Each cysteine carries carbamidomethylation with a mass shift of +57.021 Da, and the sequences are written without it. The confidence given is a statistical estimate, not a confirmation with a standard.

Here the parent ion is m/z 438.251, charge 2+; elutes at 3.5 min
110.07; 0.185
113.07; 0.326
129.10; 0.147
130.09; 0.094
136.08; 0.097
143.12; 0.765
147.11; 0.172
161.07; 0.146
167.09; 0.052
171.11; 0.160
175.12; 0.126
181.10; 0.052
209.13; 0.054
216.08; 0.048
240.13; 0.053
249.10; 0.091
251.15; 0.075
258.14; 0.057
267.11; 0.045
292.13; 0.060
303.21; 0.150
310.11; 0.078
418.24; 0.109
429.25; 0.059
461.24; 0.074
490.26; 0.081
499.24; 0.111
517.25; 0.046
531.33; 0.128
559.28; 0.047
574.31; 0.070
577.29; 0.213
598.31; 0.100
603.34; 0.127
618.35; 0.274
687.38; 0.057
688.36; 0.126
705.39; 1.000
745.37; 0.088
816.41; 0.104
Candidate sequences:
- GLSSLDRK, 99%
Mods: none
Elemental formula: C36H66N12O13
Calculated mass: 874.4872 Da
Intensity explained: 56%
Bond coverage: 6 of 7
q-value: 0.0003
Precursor neutral mass: 874.487 Da
Ion assignments: y(1)-H2O 129.10 | y(1)-NH3 130.09 | a(2) 143.12 | y(1) 147.11 | b(2) 171.11 | b(3)-H2O 240.13 | b(3) 258.14 | y(2) 303.21 | y(3) 418.24 | y(4) 531.33 | y(5) 618.35 | y(6)-H2O 687.38 | y(6)-NH3 688.36 | y(6) 705.39

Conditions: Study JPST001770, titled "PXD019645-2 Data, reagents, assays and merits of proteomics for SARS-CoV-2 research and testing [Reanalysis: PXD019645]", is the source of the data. Protease used: trypsin. Recorded on Orbitrap Fusion Lumos.